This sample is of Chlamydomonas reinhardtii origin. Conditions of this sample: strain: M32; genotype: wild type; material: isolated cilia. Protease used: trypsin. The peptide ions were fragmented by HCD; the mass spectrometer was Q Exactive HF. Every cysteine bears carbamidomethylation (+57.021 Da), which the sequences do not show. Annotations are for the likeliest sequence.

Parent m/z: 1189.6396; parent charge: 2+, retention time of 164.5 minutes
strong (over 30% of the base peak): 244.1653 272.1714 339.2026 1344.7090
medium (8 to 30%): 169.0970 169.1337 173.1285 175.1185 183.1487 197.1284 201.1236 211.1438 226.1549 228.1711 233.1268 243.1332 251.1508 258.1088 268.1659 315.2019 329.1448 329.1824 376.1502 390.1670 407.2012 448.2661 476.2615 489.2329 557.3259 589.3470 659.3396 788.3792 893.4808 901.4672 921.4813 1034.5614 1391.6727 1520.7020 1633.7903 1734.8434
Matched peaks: y2 at 244.1653 | y3 at 315.2019 | y5 at 557.3259 | y12 at 1344.7090 | b2 at 201.1236 | b9 at 921.4813 | b10 at 1034.5614 | y2-H2O at 226.1549 | b13-H2O at 1391.6727 | a2 at 173.1285 | a9 at 893.4808 | internal PLQ at 339.2026 | internal PYD at 376.1502 | internal PLQH at 476.2615 | internal LPYD at 489.2329 | internal PLQHL at 589.3470 | internal PYDLGL at 659.3396
Peptide: VTSSAPLQHLPYDLGLELEAPK
Chance of being right: 90%
PTMs: none
Formula: C108H172N26O34
Mass error: +4.9 ppm
Measured neutral mass: 2377.265 Da
Specificity: one end was not made by the enzyme
Order not fixed by the main ion series: V1-T2, S3-H9, P11-E17, L18-E19, P21-K22